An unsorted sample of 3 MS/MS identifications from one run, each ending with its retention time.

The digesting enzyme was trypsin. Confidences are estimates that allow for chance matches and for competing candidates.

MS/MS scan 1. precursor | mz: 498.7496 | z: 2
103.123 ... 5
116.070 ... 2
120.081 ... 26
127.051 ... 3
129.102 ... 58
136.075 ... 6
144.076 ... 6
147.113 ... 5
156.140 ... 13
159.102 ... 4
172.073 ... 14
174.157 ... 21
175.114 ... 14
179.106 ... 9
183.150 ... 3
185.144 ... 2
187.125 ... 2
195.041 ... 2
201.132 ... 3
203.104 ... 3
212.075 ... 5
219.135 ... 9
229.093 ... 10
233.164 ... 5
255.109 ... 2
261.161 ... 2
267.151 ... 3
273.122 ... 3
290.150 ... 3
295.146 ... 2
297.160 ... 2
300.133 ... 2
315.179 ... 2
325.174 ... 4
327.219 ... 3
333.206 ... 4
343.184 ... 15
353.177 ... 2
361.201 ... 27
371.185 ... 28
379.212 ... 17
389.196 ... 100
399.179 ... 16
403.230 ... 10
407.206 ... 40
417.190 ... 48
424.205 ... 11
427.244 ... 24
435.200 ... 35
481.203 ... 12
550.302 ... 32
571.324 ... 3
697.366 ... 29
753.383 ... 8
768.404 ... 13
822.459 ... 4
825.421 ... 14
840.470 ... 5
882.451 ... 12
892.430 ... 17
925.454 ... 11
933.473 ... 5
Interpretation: NGGAFFLDR [99%]
Identified fragments: y4 550.302, y5 697.366, Imm-F 120.081, y7 825.421, b2 172.073, y6 768.404, y8 882.451, b3 229.093, y3 403.230, a2 144.076, y2-NH3 273.122, y2 290.150, b4 300.133
Eluted at 35.5 min

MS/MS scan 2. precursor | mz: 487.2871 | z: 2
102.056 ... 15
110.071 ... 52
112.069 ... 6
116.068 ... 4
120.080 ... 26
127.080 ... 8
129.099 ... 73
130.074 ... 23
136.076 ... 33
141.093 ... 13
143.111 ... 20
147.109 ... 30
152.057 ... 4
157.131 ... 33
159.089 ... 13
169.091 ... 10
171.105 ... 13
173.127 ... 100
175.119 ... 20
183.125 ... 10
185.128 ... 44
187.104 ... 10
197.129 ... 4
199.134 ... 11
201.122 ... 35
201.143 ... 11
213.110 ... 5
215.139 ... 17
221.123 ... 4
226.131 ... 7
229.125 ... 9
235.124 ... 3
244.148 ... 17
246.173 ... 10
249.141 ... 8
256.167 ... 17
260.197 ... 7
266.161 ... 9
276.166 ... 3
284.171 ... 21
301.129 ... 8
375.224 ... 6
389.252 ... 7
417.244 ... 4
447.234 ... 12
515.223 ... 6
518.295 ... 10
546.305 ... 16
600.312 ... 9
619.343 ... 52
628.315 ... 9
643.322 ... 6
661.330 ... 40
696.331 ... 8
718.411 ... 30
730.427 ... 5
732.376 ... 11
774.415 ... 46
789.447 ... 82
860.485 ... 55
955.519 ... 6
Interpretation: IAAVTEITR [99%]
Identified fragments: y7 789.447, y8 860.485, y5 619.343, b2 185.128, y6 718.411, y1 175.119, b3 256.167, Imm-E 102.056, y4 518.295, y3 389.252, y2 276.166
Eluted at 14.8 min

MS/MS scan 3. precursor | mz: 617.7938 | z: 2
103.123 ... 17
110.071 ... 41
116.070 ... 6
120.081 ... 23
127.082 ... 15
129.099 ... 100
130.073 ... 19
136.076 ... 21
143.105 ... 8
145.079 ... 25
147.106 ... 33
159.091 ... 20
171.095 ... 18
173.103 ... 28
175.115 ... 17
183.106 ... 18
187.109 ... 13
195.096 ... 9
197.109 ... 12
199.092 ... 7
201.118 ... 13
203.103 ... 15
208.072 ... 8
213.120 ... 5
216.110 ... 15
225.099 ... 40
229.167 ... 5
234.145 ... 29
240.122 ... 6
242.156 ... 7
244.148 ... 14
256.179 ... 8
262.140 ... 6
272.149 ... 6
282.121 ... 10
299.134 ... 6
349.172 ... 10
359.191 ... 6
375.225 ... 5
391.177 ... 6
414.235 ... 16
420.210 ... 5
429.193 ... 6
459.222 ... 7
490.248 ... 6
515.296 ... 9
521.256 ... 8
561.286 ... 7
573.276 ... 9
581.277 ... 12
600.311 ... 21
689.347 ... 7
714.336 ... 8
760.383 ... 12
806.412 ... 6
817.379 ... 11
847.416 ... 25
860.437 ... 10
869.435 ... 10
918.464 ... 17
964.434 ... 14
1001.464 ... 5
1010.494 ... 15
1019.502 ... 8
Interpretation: SHGFWVTAN(deam)SK [99%]
Identified fragments: Imm-H 110.071, b2 225.099, y2 234.145, Imm-F 120.081, Imm-W 159.091, y9 1010.494, b3 282.121, y3 349.172, y5 521.256, b6 714.336, y7 806.412, int. GFW 391.177, b5-H2O++ 299.134, int. GFWV 490.248, b4 429.193, y4 420.210
Eluted at 17.3 min